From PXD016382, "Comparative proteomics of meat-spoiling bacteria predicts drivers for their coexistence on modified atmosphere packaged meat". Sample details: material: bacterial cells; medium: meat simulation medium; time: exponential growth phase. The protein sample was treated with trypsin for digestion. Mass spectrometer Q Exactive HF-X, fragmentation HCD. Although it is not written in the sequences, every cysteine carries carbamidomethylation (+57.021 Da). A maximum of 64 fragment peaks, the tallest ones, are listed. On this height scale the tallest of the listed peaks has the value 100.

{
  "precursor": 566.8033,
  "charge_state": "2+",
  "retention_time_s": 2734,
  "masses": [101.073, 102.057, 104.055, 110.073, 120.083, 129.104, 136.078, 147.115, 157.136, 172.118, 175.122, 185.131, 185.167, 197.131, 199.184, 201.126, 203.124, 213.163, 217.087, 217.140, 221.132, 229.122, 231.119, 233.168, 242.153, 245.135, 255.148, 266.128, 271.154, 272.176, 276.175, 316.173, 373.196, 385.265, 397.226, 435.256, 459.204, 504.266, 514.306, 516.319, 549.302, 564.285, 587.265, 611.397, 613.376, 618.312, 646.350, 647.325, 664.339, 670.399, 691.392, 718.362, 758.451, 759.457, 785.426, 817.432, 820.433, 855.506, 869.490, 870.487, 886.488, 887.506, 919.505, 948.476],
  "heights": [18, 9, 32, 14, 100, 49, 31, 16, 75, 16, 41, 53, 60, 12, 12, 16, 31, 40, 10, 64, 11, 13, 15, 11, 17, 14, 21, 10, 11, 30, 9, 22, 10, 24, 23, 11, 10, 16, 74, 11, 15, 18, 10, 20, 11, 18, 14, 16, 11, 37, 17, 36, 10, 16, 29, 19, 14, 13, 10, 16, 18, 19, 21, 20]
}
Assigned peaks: 397.226 is y_3 +HQL | 647.325 is y_5 +SY | 718.362 is y_6 +A | 817.432 is y_7 +V | 948.476 is y_8 +M | 185.131 is b_2 +AI | 316.173 is b_3 +M | 242.153 is y_2-H2O | 157.136 is a_2 | 459.204 is ASYH internal | 101.073 is Imm-Q | 104.055 is Imm-M | 110.073 is Imm-H | 136.078 is Imm-Y
Putative IDs: {"AIMVASYHQL": "99%"}
PTMs: none
Chemical formula: C51H81N13O14S
Theoretical neutral mass: 1131.5747 Da
Mass error: +15.3 ppm
Matched intensity: 26%
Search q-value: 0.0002
Observed mass: 1131.592 Da
Order not fixed by the main ion series: A1-I2, S6-Y7, H8-L10